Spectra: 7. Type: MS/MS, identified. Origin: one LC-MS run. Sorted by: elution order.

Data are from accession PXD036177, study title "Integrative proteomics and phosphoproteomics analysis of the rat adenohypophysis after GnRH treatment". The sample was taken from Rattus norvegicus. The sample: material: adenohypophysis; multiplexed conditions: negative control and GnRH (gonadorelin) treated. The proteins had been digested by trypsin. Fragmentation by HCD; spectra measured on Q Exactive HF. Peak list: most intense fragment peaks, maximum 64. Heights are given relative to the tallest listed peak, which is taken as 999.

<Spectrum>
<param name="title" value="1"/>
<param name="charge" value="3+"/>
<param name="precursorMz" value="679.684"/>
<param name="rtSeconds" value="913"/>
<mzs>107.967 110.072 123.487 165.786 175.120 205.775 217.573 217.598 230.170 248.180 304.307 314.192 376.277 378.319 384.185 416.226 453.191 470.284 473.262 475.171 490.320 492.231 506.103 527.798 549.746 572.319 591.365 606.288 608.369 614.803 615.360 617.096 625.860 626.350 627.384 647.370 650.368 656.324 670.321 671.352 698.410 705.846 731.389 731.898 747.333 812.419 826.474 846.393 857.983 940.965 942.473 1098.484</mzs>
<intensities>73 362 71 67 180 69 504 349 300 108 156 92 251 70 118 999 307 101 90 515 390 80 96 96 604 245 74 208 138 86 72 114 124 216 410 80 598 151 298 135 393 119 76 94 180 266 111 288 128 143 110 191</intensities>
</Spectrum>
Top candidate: [TMT6plex]-QDNC[Carbamidomethyl]VHDLQAHNK[TMT6plex], probability 99%
Calculated mass: 2036.0264 Da; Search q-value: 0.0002
Fragment ions: [(110.07, "immonium H"), (230.17, "whole tag"), (314.19, "y3 2+"), (376.28, "y1"), (470.28, "y6 2+"), (473.26, "b2"), (490.32, "y2"), (492.23, "b6 2+"), (527.80, "y7 2+"), (549.75, "b7 2+"), (606.29, "b8 2+"), (627.38, "y3"), (670.32, "b9 2+"), (698.41, "y4"), (705.85, "b10 2+"), (747.33, "b4"), (826.47, "y5"), (846.39, "b5"), (1098.48, "b7")]

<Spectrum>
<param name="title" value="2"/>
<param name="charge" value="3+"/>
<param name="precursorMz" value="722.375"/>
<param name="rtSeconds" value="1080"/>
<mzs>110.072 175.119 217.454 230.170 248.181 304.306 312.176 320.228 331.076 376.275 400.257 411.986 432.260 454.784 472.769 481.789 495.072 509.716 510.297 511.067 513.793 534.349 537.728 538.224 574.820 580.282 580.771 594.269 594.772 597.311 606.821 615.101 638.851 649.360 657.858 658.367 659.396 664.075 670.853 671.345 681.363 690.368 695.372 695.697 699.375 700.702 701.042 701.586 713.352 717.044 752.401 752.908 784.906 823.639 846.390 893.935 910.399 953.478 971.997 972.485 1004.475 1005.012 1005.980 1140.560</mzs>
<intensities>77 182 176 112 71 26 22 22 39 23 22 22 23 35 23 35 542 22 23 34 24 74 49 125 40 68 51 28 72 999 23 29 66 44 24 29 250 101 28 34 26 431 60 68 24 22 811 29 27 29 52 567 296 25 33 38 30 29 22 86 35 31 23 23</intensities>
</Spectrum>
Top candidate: [TMT6plex]-M[Oxidation]K[TMT6plex]EYGEQIDPSTHR, probability 99%
Calculated mass: 2164.0988 Da; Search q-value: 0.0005
Fragment ions: [(110.07, "immonium H"), (175.12, "y1"), (230.17, "whole tag"), (312.18, "y2"), (432.26, "b3 2+"), (513.79, "b4 2+"), (580.28, "y5-NH3"), (597.31, "y5"), (606.82, "b6 2+"), (670.85, "b7 2+"), (701.04, "precursor-CH4SO 3+"), (784.91, "b9 2+"), (953.48, "y8")]

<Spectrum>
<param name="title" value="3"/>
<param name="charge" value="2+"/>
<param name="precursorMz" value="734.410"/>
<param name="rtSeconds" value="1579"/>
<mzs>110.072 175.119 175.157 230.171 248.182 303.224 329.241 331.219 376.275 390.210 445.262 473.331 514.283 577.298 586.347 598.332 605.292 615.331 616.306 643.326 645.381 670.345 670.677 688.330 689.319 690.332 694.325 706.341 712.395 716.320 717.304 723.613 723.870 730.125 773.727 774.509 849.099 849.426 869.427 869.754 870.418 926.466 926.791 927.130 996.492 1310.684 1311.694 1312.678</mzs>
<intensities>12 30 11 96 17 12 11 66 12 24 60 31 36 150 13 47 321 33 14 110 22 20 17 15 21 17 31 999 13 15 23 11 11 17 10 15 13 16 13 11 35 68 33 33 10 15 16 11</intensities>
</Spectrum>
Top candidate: [TMT6plex]-GEYDVTTPK[TMT6plex], probability 90%
Calculated mass: 1466.8023 Da; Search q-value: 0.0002
Fragment ions: [(230.17, "whole tag"), (376.28, "y1"), (445.26, "y6 2+"), (473.33, "y2"), (694.33, "b4")]

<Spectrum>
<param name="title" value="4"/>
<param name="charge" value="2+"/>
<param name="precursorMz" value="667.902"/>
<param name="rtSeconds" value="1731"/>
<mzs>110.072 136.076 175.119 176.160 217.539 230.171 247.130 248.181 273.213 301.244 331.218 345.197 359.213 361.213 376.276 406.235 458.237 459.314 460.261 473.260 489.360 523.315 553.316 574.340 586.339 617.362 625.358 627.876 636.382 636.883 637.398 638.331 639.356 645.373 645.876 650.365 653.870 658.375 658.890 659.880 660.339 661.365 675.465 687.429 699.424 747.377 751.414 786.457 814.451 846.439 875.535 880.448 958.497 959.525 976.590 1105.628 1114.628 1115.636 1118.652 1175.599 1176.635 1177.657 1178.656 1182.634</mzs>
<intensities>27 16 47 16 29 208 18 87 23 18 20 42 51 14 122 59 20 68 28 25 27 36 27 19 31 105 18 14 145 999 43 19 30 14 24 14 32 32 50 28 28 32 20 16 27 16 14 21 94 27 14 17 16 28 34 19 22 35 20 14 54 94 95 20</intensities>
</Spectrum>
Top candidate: [TMT6plex]-ETAESVLK[TMT6plex], probability 90%
Calculated mass: 1333.7859 Da; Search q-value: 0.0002
Fragment ions: [(230.17, "whole tag"), (331.22, "a1"), (359.21, "b1"), (376.28, "y1"), (460.26, "b2"), (489.36, "y2"), (658.89, "precursor-H2O 2+"), (660.34, "b4"), (675.47, "y4"), (747.38, "b5"), (846.44, "b6"), (875.54, "y6"), (959.53, "b7"), (976.59, "y7")]

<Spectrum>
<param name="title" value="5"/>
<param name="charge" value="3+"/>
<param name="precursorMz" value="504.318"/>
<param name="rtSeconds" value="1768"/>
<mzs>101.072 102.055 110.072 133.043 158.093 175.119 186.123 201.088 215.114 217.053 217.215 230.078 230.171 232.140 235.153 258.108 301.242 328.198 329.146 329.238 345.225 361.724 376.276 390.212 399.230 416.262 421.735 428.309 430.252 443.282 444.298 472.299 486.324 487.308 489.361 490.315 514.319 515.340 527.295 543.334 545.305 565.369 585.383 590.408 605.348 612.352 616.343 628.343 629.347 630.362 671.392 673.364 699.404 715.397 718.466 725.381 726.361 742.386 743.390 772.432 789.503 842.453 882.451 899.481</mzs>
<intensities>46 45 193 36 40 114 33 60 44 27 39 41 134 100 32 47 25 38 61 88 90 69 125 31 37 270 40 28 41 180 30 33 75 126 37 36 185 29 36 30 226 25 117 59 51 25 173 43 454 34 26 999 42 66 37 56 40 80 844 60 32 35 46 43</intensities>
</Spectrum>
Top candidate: [TMT6plex]-EILHAQTLK[TMT6plex], probability 90%
Calculated mass: 1509.9285 Da; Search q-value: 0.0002
Fragment ions: [(101.07, "immonium Q"), (102.06, "immonium E"), (110.07, "immonium H"), (230.17, "whole tag"), (361.72, "b4 2+"), (376.28, "y1"), (444.30, "a2"), (472.30, "b2"), (489.36, "y2"), (585.38, "b3"), (590.41, "y3"), (718.47, "y4"), (789.50, "y5")]

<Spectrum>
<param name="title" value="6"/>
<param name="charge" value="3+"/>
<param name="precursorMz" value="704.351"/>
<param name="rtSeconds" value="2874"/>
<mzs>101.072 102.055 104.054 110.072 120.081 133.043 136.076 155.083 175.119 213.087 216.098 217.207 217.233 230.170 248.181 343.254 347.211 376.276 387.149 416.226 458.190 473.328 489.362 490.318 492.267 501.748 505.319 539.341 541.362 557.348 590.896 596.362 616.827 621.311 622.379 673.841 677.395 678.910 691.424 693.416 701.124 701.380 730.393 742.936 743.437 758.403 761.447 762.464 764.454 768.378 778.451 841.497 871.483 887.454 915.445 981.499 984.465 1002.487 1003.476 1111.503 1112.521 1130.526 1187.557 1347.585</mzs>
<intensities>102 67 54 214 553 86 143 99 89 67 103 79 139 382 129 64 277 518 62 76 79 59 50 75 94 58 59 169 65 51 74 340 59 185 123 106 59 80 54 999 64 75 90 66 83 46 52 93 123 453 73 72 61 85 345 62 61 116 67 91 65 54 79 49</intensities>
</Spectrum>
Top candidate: [TMT6plex]-FDEFFSQGC[Carbamidomethyl]APGYK[TMT6plex], probability 99%
Calculated mass: 2110.0236 Da; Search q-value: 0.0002
Fragment ions: [(101.07, "immonium Q"), (102.06, "immonium E"), (120.08, "immonium F"), (133.04, "immonium C(cam)"), (136.08, "immonium Y"), (155.08, "int(PG)"), (216.10, "int(SQ)"), (230.17, "whole tag"), (347.21, "y4 2+"), (376.28, "y1"), (492.27, "b2"), (539.34, "y2"), (596.36, "y3"), (621.31, "b3"), (693.42, "y4"), (764.45, "y5"), (768.38, "b4"), (887.45, "a5"), (915.45, "b5"), (981.50, "y7"), (984.47, "b6-H2O"), (1002.49, "b6"), (1112.52, "b7-H2O"), (1130.53, "b7"), (1187.56, "b8"), (1347.59, "b9")]

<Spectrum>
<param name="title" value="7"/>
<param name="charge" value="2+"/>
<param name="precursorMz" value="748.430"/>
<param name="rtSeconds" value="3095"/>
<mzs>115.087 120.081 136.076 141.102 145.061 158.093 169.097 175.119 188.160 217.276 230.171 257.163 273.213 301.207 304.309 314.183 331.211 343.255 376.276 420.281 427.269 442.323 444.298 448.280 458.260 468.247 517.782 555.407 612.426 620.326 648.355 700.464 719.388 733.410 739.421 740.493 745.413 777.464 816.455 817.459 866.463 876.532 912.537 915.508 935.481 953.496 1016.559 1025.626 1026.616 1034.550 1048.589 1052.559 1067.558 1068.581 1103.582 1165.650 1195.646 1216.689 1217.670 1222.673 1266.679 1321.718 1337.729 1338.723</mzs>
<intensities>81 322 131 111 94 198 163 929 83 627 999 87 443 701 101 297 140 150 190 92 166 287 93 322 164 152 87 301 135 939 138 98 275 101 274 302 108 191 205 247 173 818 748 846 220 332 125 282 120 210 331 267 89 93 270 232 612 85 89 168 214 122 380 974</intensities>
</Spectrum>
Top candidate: [TMT6plex]-AFGDVFSVIGVR, probability 99%
Calculated mass: 1494.8398 Da; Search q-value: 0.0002
Fragment ions: [(120.08, "immonium F"), (158.09, "y1-NH3"), (175.12, "y1"), (230.17, "whole tag"), (257.16, "y2-NH3"), (273.21, "a1"), (301.21, "b1"), (314.18, "y3-NH3"), (331.21, "y3"), (420.28, "a2"), (427.27, "y4-NH3"), (444.30, "y4"), (448.28, "b2"), (620.33, "b4"), (719.39, "b5"), (739.42, "precursor-H2O 2+"), (777.46, "y7"), (866.46, "b6"), (876.53, "y8"), (935.48, "b7-H2O"), (953.50, "b7"), (1034.55, "b8-H2O"), (1048.59, "y10"), (1052.56, "b8"), (1165.65, "b9"), (1195.65, "y11"), (1222.67, "b10"), (1321.72, "b11")]